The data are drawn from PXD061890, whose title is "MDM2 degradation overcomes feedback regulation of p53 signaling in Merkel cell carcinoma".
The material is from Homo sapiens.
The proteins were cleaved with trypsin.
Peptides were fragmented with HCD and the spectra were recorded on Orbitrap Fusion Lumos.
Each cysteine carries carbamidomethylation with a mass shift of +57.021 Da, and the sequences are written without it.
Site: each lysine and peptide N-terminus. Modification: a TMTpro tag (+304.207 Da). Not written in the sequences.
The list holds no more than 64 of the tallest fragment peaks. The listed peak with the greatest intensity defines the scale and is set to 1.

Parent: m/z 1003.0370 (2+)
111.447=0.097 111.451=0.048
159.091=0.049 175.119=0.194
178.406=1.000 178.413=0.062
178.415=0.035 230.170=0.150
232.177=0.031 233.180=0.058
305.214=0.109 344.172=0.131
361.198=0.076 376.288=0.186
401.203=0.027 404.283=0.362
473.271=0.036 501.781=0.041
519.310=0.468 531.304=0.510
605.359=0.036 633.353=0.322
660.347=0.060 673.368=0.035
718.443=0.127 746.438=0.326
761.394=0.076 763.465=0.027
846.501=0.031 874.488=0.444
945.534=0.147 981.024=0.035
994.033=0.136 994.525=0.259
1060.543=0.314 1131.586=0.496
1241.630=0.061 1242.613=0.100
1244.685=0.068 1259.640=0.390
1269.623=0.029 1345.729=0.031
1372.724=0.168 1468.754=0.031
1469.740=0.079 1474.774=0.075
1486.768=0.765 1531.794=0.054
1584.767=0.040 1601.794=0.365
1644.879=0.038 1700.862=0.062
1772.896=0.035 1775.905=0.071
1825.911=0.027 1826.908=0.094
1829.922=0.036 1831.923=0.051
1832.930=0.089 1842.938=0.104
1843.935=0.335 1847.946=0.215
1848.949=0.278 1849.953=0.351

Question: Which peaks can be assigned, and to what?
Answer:
175.119: y1
361.198: y2
531.304: y4
660.347: y5
761.394: y6
1060.543: y9
1259.640: y11
1372.724: y12
1486.768: y13
1601.794: y14
404.283: b1
519.310: b2
633.353: b3
746.438: b4
874.488: b5
945.534: b6
1244.685: b9
1345.729: b10
1474.774: b11
1531.794: b12
1644.879: b13
344.172: y2-NH3
1241.630: y11-H2O
1242.613: y11-NH3
1468.754: y13-H2O
1469.740: y13-NH3
1584.767: y14-NH3
376.288: a1
605.359: a3
718.443: a4
846.501: a5
994.033: precursor-H2O^2
994.525: precursor-NH3^2
401.203: internal GELT
159.091: imm. W
305.214: cleaved tag

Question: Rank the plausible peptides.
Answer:
1. VDNIQAGELTEGIWR, near certain

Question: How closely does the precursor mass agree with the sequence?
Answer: m/z calculated: 1003.0373. Resulting error: -0.3 ppm.

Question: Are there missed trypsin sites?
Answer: None.